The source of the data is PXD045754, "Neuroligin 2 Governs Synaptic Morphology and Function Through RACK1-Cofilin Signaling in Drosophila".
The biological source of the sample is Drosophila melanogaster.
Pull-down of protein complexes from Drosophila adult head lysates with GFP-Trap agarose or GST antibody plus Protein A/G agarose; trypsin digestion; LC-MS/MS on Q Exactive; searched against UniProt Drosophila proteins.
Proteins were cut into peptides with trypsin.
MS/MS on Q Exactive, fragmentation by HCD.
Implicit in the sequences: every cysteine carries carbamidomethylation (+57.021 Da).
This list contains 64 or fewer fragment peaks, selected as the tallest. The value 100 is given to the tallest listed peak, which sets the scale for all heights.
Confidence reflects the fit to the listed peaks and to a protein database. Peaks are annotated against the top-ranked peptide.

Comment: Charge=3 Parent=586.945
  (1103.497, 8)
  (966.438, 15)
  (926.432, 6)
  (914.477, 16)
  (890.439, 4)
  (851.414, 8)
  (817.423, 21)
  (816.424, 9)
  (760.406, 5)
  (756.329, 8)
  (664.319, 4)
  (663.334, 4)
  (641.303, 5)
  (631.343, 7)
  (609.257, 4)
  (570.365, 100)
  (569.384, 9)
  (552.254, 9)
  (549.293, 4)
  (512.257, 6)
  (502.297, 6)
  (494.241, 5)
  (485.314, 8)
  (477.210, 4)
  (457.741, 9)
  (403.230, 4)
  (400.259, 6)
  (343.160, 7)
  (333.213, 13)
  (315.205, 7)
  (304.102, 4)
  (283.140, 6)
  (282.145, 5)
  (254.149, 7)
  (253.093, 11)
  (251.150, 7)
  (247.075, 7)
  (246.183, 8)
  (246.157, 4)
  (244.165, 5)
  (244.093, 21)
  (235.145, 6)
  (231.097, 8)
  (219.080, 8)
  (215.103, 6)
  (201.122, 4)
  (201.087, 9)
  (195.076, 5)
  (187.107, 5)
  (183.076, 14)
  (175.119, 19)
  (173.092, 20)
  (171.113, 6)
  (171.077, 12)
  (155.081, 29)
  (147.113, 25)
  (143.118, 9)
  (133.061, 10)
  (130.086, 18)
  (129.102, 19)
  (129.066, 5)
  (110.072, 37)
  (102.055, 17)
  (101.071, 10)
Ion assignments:
- 147.113: y1 +K
- 246.183: y2 +V
- 333.213: y3 +S
- 549.293: y5 +SE
- 663.334: y6 +N
- 851.414: y8 +ST
- 966.438: y9 +D
- 1103.497: y10 +H
- 552.254: y10++
- 201.087: b2 +EA
- 129.102: y1-H2O
- 130.086: y1-NH3
- 315.205: y3-H2O
- 664.319: y12-NH3++
- 183.076: b2-H2O
- 282.145: b3-H2O
- 102.055: a1
- 173.092: a2
- 343.160: int(VDQ)
- 494.241: int(DQLH)
- 101.071: Q immonium
- 110.072: H immonium
Rank 1: EAVDQLHDSTNSESVK
Est. probability: 99%
Close rivals: nothing close
Theoretical neutral mass: 1757.8068 Da | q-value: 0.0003
Another precursor seems to contribute: EEPGQEVVER, 2+, precursor 586.28. Ions: y1 175.119, y3 403.230, y4 502.297, y5 631.343, y7 816.424